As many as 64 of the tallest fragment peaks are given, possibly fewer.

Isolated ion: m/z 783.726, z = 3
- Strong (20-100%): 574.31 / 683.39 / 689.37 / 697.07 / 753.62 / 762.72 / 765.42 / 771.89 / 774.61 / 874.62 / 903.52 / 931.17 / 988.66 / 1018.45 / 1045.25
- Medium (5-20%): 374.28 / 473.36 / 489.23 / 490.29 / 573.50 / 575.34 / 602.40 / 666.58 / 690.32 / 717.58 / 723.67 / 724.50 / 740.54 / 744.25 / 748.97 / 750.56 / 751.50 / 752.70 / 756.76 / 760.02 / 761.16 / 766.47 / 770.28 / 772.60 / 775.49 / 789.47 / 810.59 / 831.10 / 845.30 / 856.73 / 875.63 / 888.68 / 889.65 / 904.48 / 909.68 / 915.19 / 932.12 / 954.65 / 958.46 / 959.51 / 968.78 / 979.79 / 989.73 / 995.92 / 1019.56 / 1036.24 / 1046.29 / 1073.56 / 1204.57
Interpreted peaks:
y4 473.36
y5 574.31
y6 689.37
y8 903.52
y9 1018.45
y11 1204.57
y14^2 752.70
y15^2 810.59
y16^2 874.62
y17^2 931.17
y18^2 988.66
y19^2 1045.25
y19^3 697.07
b3 374.28
b4 489.23
b5 602.40
b7 845.30
b10^2 573.50
b12^2 666.58
b15^2 831.10
b16^2 888.68
b18^2 995.92
y5 M+1 575.34
y6 M+1 690.32
y8 M+1 904.48
y9 M+1 1019.56
Top hit: M[Oxidation]LIDIKDGKDSVDDVDTLANR
Match probability: 0.99
Next best: -
Mods: oxidation on M1
Molecular formula: C97H165N27O38S
Matched intensity: 46%
Bonds covered: 13 of 20

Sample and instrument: The study covers Bathymodiolus thermophilus and Bathymodiolus azoricus. Recorded for this sample: material: gill tissue. Proteins were cut into peptides with trypsin. Fragment tolerance: 0.5 m/z.